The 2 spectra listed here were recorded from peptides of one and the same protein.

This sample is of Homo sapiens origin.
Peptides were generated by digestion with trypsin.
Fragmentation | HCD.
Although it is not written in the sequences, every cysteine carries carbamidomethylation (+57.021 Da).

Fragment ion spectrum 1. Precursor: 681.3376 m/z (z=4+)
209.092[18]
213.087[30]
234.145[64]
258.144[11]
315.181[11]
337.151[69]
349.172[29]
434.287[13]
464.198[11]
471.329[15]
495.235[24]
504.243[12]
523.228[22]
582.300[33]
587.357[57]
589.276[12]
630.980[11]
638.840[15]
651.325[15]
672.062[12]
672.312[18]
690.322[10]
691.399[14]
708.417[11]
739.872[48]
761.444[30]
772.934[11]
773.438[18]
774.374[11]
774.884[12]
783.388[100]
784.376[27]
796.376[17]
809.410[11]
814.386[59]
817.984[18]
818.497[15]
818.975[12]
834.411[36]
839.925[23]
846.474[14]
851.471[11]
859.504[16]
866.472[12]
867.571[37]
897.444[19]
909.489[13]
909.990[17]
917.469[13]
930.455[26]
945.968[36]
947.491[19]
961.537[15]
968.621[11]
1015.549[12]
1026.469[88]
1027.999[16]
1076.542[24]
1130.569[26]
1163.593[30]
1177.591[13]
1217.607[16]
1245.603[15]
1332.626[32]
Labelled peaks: {"234.145": "y2 +SK", "349.172": "y3 +D", "464.198": "y4 +D", "846.474": "y7 +RIL", "1163.593": "y10 +STE", "582.300": "y10^2", "638.840": "y11^2 +I", "739.872": "y13^2 +DS", "783.388": "y14^2 +S", "839.925": "y15^2 +I", "897.444": "y16^2 +D", "945.968": "y17^2 +P", "630.980": "y17^3", "774.374": "y14-H2O^2", "209.092": "b2-H2O", "337.151": "b3-H2O", "523.228": "b4-H2O", "651.325": "b5-H2O", "814.386": "b6-H2O", "1026.469": "b8-H2O", "213.087": "internal PD", "315.181": "internal WK", "504.243": "internal KYPD"}
Best match: EPQWKYPDISDSISTERILDDSK
Conf.: 99%

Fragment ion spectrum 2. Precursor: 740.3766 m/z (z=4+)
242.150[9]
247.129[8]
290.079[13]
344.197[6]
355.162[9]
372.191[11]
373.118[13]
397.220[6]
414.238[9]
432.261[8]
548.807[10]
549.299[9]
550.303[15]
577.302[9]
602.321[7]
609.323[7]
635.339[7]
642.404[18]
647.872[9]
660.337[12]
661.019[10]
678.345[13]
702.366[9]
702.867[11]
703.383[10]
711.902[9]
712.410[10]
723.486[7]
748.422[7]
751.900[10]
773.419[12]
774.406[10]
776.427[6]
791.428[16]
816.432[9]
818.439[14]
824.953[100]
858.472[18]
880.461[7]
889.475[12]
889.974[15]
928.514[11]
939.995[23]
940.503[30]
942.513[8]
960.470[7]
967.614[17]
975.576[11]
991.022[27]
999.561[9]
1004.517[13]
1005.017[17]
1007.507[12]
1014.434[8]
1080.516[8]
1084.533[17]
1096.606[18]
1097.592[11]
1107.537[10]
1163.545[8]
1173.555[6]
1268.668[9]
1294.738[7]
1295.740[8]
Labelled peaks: {"432.261": "y3 +WVK", "642.404": "y5 +PL", "942.513": "y7 +HY", "1294.738": "y10 +PVR", "647.872": "y10^2", "711.902": "y11^2 +Q", "776.427": "y12^2 +E", "824.953": "y13^2 +P", "550.303": "y13^3", "889.475": "y14^2 +E", "939.995": "y15^2 +T", "1004.517": "y16^2 +E", "1084.533": "y17^2 +C", "414.238": "b3 +(carb)-KLE", "577.302": "b4 +Y", "678.345": "b5 +T", "791.428": "b6 +I", "1080.516": "b8 +CE", "703.383": "y11-NH3^2", "816.432": "y13-NH3^2", "880.461": "y14-H2O^2", "660.337": "b5-H2O", "773.419": "b6-H2O", "774.406": "b6-NH3", "1163.545": "b9-H2O", "549.299": "a4", "290.079": "internal CE", "355.162": "internal PEQ", "712.410": "y11^2+i", "889.974": "y14^2+i", "940.503": "y15^2+i", "1005.017": "y16^2+i", "1295.740": "y10+i"}
Best match: (carb)-KLEYTICETEPEQPVRHYPLWVK
Conf.: 99%

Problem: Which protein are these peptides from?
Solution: MAX gene-associated protein (MGA, Q8IWI9).